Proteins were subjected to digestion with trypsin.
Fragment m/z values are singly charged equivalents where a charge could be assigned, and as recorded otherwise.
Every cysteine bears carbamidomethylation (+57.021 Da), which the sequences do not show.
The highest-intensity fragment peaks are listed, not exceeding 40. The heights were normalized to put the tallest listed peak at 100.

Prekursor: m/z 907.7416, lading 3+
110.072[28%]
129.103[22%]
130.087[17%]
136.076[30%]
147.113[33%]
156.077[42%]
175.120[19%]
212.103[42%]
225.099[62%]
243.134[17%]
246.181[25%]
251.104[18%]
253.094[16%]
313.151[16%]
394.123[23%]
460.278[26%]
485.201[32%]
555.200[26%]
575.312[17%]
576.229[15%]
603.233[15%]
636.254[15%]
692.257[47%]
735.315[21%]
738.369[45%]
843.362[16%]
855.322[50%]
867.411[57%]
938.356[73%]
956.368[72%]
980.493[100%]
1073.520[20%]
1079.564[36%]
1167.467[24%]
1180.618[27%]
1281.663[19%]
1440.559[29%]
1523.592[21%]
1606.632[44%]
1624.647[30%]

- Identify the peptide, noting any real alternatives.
  N(+0.98)HCAAHYTPNTGDTTVLEYDDVVK
Conf.: almost certain
Alternatives: n/a

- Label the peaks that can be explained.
  980.493 = y(8), 938.356 = b(8)-H2O, 956.368 = b(8), 225.099 = a(2), 867.411 = y(7), 855.322 = b(7), 692.257 = b(6), 738.369 = y(6), 212.103 = int(PN), 1079.564 = y(9), 147.113 = y(1), 485.201 = int(PNTGD), 136.076 = Imm-Y, 1624.647 = b(15)-H2O, 1440.559 = b(13), 110.072 = Imm-H, 1180.618 = y(10), 555.200 = b(5), 460.278 = y(4), 246.181 = y(2), 1167.467 = b(10), 394.123 = int(YDD), 129.103 = y(1)-H2O, 1523.592 = b(14)-H2O, 1281.663 = y(11), 243.134 = int(LE), 130.087 = y(1)-NH3, 313.151 = int(TPN), 253.094 = b(2)